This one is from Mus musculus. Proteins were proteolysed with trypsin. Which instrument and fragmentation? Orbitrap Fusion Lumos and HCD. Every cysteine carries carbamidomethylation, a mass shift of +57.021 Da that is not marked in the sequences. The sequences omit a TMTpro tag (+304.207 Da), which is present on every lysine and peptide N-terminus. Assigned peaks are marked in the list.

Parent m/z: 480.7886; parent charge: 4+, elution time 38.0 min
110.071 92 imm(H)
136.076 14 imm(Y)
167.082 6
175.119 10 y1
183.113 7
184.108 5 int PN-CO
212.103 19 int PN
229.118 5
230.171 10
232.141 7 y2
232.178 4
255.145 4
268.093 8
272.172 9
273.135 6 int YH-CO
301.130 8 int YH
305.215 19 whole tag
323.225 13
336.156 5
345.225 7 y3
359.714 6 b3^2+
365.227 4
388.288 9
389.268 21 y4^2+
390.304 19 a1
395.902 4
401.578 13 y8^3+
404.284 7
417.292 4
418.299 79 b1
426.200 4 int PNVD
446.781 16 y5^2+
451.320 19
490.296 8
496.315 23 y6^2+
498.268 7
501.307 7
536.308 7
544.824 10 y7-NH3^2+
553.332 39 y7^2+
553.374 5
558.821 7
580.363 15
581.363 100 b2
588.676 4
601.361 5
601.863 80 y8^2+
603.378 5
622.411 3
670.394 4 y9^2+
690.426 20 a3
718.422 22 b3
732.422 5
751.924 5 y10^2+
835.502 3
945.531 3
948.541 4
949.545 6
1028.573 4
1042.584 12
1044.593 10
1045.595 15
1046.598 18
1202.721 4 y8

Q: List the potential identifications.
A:
- IYHPNVDKLGR	very strong, 99%

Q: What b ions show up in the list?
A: b1, b2 and b3.